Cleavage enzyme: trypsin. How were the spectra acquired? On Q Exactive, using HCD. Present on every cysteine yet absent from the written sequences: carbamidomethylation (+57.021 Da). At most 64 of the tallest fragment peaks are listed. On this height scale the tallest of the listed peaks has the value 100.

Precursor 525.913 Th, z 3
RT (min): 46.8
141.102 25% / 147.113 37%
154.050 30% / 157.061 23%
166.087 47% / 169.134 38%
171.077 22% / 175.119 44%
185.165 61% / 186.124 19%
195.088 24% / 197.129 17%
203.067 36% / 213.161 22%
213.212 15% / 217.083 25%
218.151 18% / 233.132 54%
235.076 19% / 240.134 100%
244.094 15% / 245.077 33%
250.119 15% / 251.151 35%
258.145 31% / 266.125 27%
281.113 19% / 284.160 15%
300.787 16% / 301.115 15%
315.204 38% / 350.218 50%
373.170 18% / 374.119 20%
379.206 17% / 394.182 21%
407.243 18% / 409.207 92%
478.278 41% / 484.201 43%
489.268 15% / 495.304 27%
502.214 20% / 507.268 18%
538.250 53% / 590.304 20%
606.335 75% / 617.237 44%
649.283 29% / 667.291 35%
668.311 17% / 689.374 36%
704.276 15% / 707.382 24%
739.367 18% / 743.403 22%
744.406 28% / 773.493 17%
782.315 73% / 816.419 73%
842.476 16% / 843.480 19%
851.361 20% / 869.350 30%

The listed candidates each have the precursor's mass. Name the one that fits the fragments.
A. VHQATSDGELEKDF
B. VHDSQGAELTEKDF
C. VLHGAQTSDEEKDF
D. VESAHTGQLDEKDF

C

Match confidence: 99%
Peak labels: {"166.087": "y1", "281.113": "y2", "409.207": "y3", "538.250": "y4", "667.291": "y5", "782.315": "y6", "869.350": "y7", "213.161": "b2", "350.218": "b3", "407.243": "b4", "478.278": "b5", "606.335": "b6", "707.382": "b7", "649.283": "y5-H2O", "689.374": "b7-H2O", "185.165": "a2", "266.125": "int HGA", "373.170": "int EKD", "374.119": "int DEE", "379.206": "int LHGA", "394.182": "int HGAQ", "502.214": "int DEEK"}